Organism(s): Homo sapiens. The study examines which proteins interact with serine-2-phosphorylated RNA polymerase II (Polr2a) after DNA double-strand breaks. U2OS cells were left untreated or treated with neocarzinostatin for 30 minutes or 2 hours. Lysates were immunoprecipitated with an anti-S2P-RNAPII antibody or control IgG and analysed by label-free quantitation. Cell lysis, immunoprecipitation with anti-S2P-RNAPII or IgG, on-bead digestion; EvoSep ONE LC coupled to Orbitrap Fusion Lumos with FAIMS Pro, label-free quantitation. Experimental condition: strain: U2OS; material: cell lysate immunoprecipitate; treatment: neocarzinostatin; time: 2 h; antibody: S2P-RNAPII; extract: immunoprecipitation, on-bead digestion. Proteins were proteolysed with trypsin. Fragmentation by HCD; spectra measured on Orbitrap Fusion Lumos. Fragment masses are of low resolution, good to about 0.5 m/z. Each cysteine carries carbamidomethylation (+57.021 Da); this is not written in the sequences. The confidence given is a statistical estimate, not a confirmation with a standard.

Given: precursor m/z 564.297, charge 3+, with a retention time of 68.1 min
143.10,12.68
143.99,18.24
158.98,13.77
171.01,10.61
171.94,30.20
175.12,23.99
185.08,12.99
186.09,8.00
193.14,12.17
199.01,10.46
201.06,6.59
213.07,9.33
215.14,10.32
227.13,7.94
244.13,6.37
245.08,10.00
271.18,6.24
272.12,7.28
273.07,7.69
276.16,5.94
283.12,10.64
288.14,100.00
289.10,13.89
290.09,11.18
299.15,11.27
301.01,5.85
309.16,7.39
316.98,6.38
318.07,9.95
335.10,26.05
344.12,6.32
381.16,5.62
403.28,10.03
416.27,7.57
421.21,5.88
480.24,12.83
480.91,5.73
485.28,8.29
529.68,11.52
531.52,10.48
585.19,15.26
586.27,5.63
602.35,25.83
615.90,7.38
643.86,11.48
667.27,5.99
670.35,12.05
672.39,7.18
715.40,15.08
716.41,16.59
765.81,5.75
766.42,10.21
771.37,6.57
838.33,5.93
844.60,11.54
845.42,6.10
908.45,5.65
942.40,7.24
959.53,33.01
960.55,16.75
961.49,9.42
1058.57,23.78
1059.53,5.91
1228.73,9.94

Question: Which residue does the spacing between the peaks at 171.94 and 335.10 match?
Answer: The difference is 163.16, which corresponds to tyrosine (Y), residue mass 163.06.

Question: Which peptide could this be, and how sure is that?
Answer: NGYQGLVDELAKDIR, probability 99%

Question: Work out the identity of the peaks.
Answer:
175.12: y1
288.14: y2
403.28: y3
602.35: y5
715.40: y6
844.60: y7
959.53: y8
1058.57: y9
529.68: y9++
1228.73: y11
171.94: b2
335.10: b3
271.18: y2-NH3
318.07: b3-NH3
143.99: a2
670.35: y12-NH3++ or y12-H2O++
845.42: y7 isotope
960.55: y8 isotope
1059.53: y9 isotope